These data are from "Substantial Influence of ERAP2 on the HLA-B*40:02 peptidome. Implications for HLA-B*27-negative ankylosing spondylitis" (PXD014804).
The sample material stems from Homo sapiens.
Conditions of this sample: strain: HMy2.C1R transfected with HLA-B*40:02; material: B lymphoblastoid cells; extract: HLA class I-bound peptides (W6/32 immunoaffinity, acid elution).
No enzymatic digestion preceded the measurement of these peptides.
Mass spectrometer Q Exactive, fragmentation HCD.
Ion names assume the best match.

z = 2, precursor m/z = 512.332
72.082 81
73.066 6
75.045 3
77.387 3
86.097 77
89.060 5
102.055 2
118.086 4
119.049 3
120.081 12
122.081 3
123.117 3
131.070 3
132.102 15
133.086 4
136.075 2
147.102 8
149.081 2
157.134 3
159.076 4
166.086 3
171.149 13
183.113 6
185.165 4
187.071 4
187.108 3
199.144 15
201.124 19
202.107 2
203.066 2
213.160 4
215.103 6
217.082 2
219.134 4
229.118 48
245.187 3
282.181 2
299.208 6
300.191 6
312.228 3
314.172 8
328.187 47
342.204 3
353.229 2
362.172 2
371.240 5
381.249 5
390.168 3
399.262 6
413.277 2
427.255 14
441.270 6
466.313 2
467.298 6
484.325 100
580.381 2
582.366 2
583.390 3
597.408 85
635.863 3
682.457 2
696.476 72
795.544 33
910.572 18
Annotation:
* 132.102 = y(1)
* 484.325 = y(4)
* 597.408 = y(5)
* 299.208 = y(5)(2+)
* 696.476 = y(6)
* 795.544 = y(7)
* 910.572 = y(8)
* 229.118 = b(2)
* 328.187 = b(3)
* 427.255 = b(4)
* 466.313 = y(4)-H2O
* 467.298 = y(4)-NH3
* 580.381 = y(5)-NH3
* 201.124 = a(2)
* 300.191 = a(3)
* 399.262 = a(4)
* 171.149 = int VV-CO
* 185.165 = int VL-CO
* 187.108 = int DV-CO
* 199.144 = int VV
* 213.160 = int VL
* 215.103 = int DV
* 312.228 = int VVL
* 314.172 = int DVV
* 353.229 = int PVR
* 72.082 = imm. V
* 86.097 = imm. L/I
Hits:
1) LDVVLPVRL	99%
Elemental formula: C48H86N12O12
Backbone bonds with an ion: 6 of 8
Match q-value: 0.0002
Source protein: Free fatty acid receptor 2 (FFAR2, O15552)
Species: Homo sapiens
Order not shown by the fragments: P6-R8